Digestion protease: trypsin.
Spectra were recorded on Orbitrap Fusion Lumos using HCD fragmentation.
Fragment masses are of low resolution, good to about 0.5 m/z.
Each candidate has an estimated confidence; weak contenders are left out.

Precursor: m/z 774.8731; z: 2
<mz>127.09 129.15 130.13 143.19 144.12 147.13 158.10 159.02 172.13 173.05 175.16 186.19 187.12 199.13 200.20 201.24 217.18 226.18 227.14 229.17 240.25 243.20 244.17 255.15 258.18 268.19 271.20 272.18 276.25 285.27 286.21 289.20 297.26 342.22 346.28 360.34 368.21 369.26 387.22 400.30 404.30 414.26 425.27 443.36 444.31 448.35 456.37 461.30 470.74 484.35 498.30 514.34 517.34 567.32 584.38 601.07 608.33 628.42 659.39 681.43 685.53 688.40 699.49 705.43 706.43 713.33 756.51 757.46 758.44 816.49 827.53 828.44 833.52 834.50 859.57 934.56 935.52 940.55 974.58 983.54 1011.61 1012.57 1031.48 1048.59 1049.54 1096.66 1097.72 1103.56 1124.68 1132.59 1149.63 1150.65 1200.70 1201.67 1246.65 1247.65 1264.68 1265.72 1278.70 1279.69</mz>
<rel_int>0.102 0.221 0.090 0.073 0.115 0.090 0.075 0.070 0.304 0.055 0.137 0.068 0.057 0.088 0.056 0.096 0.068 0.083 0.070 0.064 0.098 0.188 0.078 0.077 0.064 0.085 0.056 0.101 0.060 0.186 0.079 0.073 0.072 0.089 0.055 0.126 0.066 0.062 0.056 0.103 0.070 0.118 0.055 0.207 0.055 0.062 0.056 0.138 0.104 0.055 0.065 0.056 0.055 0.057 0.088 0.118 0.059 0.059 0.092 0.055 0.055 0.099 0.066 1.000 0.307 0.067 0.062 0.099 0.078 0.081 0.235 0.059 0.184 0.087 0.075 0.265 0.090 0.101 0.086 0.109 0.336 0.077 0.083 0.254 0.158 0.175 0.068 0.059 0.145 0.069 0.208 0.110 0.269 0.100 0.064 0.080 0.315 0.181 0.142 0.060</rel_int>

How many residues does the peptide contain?
Residue count: 14.

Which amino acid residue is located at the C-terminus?
Arginine, symbol R.

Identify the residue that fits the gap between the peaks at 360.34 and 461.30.
Taking the difference yields 100.96, in agreement with threonine (T), residue mass 101.05.

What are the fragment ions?
144.12 = a2; 158.10 = y1-NH3; 172.13 = b2; 175.16 = y1; 268.19 = b3-NH3; 271.20 = y2-H2O; 272.18 = y2-NH3; 285.27 = b3; 289.20 = y2; 342.22 = y3-H2O; 360.34 = y3; 400.30 = b4; 443.36 = y4-H2O; 461.30 = y4; 484.35 = b5-NH3; 608.33 = y5; 688.40 = y6-NH3 or a7; 705.43 = y6; 706.43 = y6 isotope; 816.49 = y7-NH3 or a8; 833.52 = y7; 834.50 = y7 isotope; 934.56 = y8; 935.52 = y8 isotope; 1048.59 = y9; 1049.54 = y9 isotope; 1132.59 = y10-NH3; 1149.63 = y10; 1150.65 = y10 isotope; 1246.65 = y11-H2O; 1247.65 = y11-NH3; 1264.68 = y11; 1265.72 = y11 isotope

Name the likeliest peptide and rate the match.
NGLDTNTQPFTANR
Chance of being right: 99%